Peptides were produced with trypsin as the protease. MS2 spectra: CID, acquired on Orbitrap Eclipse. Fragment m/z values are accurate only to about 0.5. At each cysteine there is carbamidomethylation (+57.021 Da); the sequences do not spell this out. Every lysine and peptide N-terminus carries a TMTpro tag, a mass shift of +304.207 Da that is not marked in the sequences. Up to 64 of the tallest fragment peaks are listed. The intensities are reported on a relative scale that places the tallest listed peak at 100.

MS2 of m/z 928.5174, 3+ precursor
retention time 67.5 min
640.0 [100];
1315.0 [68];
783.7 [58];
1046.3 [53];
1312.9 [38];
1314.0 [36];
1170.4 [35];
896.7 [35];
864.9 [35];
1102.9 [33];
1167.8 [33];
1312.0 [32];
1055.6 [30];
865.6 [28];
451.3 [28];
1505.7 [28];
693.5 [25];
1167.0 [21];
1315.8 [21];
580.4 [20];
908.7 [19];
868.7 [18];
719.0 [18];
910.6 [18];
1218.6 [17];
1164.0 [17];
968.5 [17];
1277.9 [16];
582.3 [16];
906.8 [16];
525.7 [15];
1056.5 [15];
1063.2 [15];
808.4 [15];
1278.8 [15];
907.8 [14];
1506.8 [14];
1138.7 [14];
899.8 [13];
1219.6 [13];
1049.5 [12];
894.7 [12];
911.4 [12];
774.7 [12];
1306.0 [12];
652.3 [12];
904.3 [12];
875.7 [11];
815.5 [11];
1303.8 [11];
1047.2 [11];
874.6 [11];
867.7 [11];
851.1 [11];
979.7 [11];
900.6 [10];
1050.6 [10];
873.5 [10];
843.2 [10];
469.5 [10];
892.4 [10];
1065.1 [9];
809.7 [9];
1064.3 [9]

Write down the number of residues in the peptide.
The peptide has 16 residues.

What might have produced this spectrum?
KVTLLDGTEYSCDLEK
Match probability: 99%

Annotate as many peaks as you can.
y1 +K (451.3); y2 +E (580.4); y3 +L (693.5); y4 +D (808.4); y5 +C (968.5); y6 +S (1055.6); y7 +Y (1218.6); y10 +GTE (1505.7); y12++ +LD (867.7); b3++ +KVT (469.5); b5++ +LL (582.3); b6++ +D (640.0); b8++ +GT (719.0); b9++ +E (783.7); b10++ +Y (864.9); b11++ +S (908.7); b13++ +CD (1046.3); b14++ +L (1102.9); b15++ +E (1167.0); b11-H2O++ (899.8); b12-H2O++ (979.7); y6 iso1 (1056.5); y7 iso1 (1219.6); y10 iso1 (1506.8)

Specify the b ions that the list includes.
b3, b5, b6, b8, b9, b10, b11, b13, b14 and b15.

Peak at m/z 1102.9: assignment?
The ion observed at m/z 1102.9 is b14++. It represents the first 14 residues (KVTLLDGTEYSCDL), charge 2+.

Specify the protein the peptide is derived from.
Band 4.1-like protein 2 (EPB41L2, O43491), residues 221 to 236.